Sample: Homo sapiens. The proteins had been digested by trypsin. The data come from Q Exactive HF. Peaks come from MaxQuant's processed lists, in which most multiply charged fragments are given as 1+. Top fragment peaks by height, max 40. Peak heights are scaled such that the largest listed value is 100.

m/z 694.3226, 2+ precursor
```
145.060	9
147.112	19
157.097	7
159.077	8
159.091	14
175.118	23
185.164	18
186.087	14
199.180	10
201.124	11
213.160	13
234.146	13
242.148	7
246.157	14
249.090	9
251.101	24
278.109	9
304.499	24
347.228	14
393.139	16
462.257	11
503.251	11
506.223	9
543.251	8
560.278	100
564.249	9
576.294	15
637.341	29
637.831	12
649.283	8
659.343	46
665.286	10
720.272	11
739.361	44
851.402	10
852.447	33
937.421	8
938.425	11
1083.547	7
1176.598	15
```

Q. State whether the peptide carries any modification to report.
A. Yes, oxidation on M3.

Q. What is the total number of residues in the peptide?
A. The peptide has 12 residues.

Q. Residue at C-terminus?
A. K (lysine).

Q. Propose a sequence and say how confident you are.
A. GTM(ox)TEIYNDLSK
Certainty: 0.99

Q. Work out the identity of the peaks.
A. 147.112 y1 | 234.146 y2 | 347.228 y3 | 462.257 y4 | 576.294 y5 | 739.361 y6 | 852.447 y7 | 159.077 b2 | 649.283 b6 | 393.139 int YND | 506.223 int IYND

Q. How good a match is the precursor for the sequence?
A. Calculation gives m/z 694.3241, hence an error of -2.2 ppm.